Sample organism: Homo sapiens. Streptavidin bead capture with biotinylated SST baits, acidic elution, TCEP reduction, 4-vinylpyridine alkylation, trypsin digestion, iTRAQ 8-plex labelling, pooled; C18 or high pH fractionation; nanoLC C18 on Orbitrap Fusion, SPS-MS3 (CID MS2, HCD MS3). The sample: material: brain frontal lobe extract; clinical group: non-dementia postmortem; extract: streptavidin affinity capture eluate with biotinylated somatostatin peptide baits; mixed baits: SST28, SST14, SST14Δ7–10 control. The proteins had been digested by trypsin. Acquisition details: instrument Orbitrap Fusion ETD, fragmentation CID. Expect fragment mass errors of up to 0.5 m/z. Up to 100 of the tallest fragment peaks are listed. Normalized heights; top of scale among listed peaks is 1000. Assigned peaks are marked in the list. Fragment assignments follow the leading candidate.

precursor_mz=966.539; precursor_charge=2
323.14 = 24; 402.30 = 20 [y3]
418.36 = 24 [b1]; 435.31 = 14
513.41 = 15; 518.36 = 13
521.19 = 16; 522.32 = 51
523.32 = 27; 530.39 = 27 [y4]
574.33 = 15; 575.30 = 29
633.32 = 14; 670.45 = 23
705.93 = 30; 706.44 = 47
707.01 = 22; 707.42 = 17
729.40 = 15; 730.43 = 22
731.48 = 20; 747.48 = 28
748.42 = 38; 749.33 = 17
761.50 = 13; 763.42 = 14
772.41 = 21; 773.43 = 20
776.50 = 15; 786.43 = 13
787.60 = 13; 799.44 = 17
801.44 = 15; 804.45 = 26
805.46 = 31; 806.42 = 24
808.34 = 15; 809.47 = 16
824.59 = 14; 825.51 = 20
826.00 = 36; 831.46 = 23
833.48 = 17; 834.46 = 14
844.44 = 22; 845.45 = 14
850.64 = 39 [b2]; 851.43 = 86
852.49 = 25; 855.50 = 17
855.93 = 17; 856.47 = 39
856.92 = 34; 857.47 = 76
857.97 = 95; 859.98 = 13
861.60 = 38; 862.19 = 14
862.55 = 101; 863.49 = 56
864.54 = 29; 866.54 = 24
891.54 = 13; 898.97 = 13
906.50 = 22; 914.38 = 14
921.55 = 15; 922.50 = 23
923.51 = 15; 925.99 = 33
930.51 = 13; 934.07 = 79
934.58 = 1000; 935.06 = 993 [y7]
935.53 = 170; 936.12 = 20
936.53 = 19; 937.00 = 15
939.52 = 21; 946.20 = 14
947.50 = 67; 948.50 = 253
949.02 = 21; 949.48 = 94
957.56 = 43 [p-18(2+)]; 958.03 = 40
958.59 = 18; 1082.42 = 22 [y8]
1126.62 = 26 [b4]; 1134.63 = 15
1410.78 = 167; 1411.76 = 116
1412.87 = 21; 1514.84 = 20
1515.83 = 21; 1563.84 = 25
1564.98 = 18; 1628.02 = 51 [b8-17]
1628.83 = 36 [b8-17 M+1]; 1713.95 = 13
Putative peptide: (+304.21)-IK(+304.21)FEM(+15.99)EQNLR, fairly high, 90%
Matched intensity: 24%
Source protein: Keratin, type I cytoskeletal 9 (KRT9, P35527)
Order not shown by the fragments: M5-E6, N8-R10